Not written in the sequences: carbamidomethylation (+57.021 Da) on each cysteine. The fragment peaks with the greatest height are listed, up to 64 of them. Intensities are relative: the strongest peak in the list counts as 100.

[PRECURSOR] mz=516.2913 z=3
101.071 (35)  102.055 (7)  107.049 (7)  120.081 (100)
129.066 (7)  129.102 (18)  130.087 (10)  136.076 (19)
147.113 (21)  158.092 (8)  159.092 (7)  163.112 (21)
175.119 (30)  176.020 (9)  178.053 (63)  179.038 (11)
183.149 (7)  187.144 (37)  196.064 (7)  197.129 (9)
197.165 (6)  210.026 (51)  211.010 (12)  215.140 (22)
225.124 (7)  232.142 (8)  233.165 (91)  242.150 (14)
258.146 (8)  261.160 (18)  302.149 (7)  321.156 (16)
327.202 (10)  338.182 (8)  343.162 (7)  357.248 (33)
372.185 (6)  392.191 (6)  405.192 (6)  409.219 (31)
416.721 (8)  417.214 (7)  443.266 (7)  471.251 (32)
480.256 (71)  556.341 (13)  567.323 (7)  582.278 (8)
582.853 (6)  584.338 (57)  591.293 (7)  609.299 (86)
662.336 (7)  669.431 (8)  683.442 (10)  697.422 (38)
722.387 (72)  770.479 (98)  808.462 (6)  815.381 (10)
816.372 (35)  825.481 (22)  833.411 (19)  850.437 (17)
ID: KENVLLQLEAAYR, probability 0.99
Mods: none; Share of listed intensity explained: 46%; Bonds covered: 11 of 12; Neutral mass: 1545.852 Da; Residues the ladder does not order: K1-E2
Interpreted peaks: 101.071: Q immonium | 102.055: E immonium | 136.076: Y immonium | 158.092: y1-NH3+ | 175.119: y1+ | 242.150: internal LQ | 258.146: b2+ | 321.156: y2-NH3+ | 327.202: internal NVL | 338.182: y2+ | 343.162: internal ENV | 372.185: b3+ | 392.191: y3-NH3+ | 409.219: y3+ | 416.721: y7-H2O++ | 417.214: y7-NH3++ | 471.251: b4+ | 480.256: y4+ | 556.341: a5+ | 584.338: b5+ | 591.293: y5-H2O+ | 609.299: y5+ | 669.431: a6+ | 697.422: b6+ | 722.387: y6+ | 808.462: b7-NH3+ | 825.481: b7+ | 833.411: y7-NH3+ | 850.437: y7+

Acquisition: Protease used: trypsin. Instrument and fragmentation method: Q Exactive, HCD.